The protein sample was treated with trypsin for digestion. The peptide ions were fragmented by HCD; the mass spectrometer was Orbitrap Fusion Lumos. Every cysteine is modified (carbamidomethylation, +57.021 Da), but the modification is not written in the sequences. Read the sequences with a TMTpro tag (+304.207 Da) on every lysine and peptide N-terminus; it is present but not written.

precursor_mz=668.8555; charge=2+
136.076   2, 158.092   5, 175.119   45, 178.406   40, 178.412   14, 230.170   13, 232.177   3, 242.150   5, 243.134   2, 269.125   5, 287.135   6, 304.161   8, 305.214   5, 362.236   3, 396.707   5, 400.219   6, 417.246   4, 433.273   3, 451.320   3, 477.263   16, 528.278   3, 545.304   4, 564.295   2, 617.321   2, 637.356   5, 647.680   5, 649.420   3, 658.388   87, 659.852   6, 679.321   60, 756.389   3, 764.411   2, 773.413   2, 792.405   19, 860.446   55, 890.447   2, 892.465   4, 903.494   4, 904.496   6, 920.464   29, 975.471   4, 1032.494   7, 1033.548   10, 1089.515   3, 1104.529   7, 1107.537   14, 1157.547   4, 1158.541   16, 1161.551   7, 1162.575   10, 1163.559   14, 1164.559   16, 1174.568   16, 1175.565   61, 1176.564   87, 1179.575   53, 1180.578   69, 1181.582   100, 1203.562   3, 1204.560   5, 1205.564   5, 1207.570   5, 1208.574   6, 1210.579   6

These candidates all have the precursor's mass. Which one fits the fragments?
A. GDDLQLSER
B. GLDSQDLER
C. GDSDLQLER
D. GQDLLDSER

It's C: GDSDLQLER. Matched fragment ions of the b and y series: 8 for A, 8 for B, 15 for C and 6 for D.

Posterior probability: 0.99
Marked peaks:
- y5, 658.388
- b4, 679.321
- y7, 860.446
- y1, 175.119
- b6, 920.464
- b5, 792.405
- b2, 477.263
- b7, 1033.548
- y2, 304.161
- y3-NH3, 400.219
- y2-NH3, 287.135
- prec-H2O²⁺, 659.852
- y1-NH3, 158.092
- tag ion, 305.214
- a6, 892.465
- y4, 545.304
- y8, 975.471
- y3, 417.246
- y6-NH3, 756.389
- y4-NH3, 528.278
- b1, 362.236
- b3, 564.295
- y6, 773.413
- a5, 764.411